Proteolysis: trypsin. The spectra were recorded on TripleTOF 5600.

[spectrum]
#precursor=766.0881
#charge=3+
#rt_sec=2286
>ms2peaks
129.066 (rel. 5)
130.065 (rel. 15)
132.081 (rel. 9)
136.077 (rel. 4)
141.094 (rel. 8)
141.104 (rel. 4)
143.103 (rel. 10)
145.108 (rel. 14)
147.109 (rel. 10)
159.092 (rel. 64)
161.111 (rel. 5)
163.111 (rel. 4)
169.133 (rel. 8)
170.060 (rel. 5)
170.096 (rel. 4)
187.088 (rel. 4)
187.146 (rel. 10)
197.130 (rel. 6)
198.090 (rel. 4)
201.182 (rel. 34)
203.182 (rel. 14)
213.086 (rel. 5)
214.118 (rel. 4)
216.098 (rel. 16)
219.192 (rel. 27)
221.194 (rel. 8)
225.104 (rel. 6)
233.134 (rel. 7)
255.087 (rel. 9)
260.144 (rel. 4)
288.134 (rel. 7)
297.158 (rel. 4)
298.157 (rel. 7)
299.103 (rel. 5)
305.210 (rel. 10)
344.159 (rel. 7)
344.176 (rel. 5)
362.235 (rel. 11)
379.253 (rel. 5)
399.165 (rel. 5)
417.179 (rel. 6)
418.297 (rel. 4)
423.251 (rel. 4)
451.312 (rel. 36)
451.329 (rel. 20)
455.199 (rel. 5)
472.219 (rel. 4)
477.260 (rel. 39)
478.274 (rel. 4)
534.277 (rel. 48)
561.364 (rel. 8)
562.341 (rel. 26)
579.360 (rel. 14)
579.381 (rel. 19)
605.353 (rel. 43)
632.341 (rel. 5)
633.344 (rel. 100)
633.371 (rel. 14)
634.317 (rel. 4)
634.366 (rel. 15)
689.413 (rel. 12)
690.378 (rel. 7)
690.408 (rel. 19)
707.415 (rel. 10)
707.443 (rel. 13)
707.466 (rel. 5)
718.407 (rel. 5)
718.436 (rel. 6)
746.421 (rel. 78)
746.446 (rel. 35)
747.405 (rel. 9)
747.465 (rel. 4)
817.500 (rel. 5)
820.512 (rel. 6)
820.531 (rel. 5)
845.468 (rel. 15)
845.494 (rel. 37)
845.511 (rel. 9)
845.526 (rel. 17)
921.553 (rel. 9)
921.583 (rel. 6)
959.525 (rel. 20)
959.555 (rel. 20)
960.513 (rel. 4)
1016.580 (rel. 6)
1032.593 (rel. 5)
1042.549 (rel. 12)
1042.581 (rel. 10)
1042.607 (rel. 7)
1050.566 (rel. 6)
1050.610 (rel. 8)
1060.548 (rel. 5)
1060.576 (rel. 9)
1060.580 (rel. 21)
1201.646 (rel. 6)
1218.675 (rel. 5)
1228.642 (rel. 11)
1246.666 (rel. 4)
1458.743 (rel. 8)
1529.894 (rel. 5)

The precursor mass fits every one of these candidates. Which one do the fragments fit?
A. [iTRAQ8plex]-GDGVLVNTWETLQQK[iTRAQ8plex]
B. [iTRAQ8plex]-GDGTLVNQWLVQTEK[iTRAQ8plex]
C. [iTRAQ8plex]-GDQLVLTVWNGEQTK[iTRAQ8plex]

Final answer: A, [iTRAQ8plex]-GDGVLVNTWETLQQK[iTRAQ8plex]. Matched b and y ions: 15 for A, 4 for B and 5 for C.

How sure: confident, 99%
Annotation: 159.092: imm. W, 214.118: int VN, 216.098: int NT, 288.134: int TW, 305.210: tag ion, 362.235: b(1), 451.312: y(1), 477.260: b(2), 534.277: b(3), 561.364: y(2)-H2O, 562.341: y(2)-NH3, 579.381: y(2), 605.353: a(4), 633.344: b(4), 690.408: y(3)-NH3, 707.443: y(3), 718.436: a(5), 746.446: b(5), 820.512: y(4), 845.511: b(6), 921.553: y(5), 959.525: y(14)-NH3^2, 959.555: b(7), 1032.593: y(6)-H2O, 1042.581: b(8)-H2O, 1050.610: y(6), 1060.580: b(8), 1218.675: y(7)-H2O, 1228.642: b(9)-H2O, 1246.666: b(9), 1458.743: b(11)-H2O